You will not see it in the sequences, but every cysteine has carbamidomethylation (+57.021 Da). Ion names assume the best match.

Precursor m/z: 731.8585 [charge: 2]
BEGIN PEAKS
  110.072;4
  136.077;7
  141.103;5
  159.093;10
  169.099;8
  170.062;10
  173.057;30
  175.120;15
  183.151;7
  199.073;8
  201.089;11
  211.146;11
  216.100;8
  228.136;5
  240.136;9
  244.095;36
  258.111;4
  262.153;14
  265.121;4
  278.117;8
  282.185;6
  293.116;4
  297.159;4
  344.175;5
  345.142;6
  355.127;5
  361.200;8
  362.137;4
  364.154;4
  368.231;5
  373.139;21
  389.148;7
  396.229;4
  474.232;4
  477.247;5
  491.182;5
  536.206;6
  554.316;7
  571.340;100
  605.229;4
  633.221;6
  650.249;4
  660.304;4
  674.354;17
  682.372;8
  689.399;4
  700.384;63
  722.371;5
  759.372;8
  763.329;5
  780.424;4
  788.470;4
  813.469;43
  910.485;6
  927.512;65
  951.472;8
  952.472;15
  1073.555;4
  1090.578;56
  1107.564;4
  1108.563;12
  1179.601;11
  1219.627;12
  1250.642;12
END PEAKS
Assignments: 175.12 y1 +R, 361.20 y2 +W, 571.34 y4 +PL, 700.38 y5 +E, 813.47 y6 +I, 927.51 y7 +N, 1090.58 y8 +Y, 1219.63 y9 +E, 173.06 b2 +DG, 244.10 b3 +A, 373.14 b4 +E, 536.21 b5 +Y, 650.25 b6 +N, 763.33 b7 +I, 344.18 y2-NH3, 554.32 y4-NH3, 682.37 y5-H2O, 910.49 y7-NH3, 1073.56 y8-NH3, 355.13 b4-H2O, 633.22 b6-NH3, 216.10 a3, 345.14 a4, 183.15 internal-PL-CO, 201.09 internal-AE, 211.15 internal-PL, 228.14 internal-NI, 258.11 internal-GAE, 265.12 internal-EY-CO, 278.12 internal-YN, 293.12 internal-EY, 364.15 internal-AEY, 136.08 Imm-Y, 159.09 Imm-W
Interpretation: DGAEYNIEPLWR
Match confidence: secure
Modifications: none
Calculated monoisotopic mass: 1461.6888 Da
Share of listed intensity explained: 74%
Protein: Disintegrin and metalloproteinase domain-containing protein 17 (ADAM17, P78536)
Protein positions: 143-154
Organism: Homo sapiens
Precursor neutral mass: 1461.702 Da
Order not fixed by the main ion series: D1-G2, P9-L10

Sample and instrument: Origin (species): Homo sapiens. Precursor fragmentation: HCD.